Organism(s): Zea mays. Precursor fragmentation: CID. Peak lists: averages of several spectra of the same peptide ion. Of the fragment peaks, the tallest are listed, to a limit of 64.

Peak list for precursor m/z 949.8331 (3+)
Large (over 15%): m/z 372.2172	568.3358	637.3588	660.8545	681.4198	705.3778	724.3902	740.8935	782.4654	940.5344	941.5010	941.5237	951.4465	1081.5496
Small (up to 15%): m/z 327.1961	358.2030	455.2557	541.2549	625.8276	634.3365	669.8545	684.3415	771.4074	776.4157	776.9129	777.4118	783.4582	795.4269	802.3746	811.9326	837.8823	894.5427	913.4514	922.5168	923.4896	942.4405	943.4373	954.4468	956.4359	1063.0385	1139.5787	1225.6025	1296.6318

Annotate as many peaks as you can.
b3+ = 327.20, y3+ = 372.22, b4+ = 455.26, internal PETAAA = 541.25, b5+ = 568.34, y6+ = 637.36, b6+ = 681.42, y15++ = 684.34, y7+ = 724.39, y8-H2O+ = 777.41, b7+ = 782.47, b7+ M+1 = 783.46, y8+ = 795.43, b9-H2O+ = 922.52, y9+ = 923.49, b9+ = 940.53, b9+ M+1 = 941.52, y11+ = 1081.55, y13+ = 1225.60, y14+ = 1296.63

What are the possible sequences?
* QVVQILTGTPETAAAAASGGTQASPPAPQK (confidence 0.98)